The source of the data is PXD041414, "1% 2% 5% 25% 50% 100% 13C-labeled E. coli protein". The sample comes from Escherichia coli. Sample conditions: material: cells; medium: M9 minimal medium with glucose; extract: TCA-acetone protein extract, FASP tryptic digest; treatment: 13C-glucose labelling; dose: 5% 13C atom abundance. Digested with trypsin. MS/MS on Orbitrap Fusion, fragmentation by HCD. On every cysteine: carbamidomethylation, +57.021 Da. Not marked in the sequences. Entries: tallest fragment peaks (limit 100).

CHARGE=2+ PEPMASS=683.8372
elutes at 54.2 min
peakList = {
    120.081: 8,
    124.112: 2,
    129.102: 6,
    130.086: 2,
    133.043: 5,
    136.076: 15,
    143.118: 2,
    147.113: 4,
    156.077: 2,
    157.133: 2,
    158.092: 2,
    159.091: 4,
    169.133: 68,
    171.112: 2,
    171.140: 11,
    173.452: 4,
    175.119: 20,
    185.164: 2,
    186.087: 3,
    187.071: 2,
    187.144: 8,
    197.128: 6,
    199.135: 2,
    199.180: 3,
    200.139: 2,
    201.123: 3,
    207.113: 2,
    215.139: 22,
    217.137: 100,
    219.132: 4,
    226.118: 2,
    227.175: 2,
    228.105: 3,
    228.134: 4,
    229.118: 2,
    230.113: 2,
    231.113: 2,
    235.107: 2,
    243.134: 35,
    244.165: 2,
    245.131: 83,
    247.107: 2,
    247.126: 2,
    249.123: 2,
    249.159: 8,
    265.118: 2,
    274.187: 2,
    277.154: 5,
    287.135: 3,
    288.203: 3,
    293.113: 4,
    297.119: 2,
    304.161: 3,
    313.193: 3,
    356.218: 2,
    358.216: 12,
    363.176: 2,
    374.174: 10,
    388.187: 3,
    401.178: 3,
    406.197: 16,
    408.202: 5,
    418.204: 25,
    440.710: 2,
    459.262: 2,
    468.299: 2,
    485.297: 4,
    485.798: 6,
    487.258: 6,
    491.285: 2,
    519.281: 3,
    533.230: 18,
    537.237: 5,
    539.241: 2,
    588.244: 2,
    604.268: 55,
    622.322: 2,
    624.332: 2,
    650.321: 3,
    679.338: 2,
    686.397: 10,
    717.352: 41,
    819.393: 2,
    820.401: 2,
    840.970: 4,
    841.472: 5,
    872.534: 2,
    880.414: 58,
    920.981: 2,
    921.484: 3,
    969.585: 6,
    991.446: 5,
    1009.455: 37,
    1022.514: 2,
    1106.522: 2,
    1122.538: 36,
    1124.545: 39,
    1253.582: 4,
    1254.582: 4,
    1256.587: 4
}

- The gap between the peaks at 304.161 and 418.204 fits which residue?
  The difference is 114.043, which corresponds to asparagine (N), residue mass 114.043.

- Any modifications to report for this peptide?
  No, none to report.

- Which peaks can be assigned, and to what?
  136.076 = immonium Y, 158.092 = y1-17, 175.119 = y1, 187.071 = internal AD, 215.139 = internal LE-28, 217.137 = a2, 243.134 = internal LE, 245.131 = b2, 249.159 = internal YI-28, 265.118 = internal EY-28, 277.154 = internal YI, 287.135 = y2-17, 293.113 = internal EY, 304.161 = y2, 358.216 = b3, 374.174 = internal MLE, 388.187 = internal LEY-18, 401.178 = y3-17, 406.197 = internal LEY, 418.204 = y3, 440.710 = y7^2, 459.262 = a4, 487.258 = b4, 519.281 = internal LEYI, 533.230 = y4, 537.237 = internal MLEY, 604.268 = y5, 622.322 = a5, 650.321 = b5, 717.352 = y6, 880.414 = y7, 991.446 = y8-18, 1009.455 = y8, 1122.538 = y9, 1253.582 = y10, 1254.582 = y10 13C

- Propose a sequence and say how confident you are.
  LMLEYIADNER (confident)

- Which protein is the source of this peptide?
  Antitoxin RelB (relB, P0C079), residues 33 to 43.

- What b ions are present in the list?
  b2, b3, b4 and b5.

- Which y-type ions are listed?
  y1, y2, y3, y4, y5, y6, y7, y8, y9 and y10.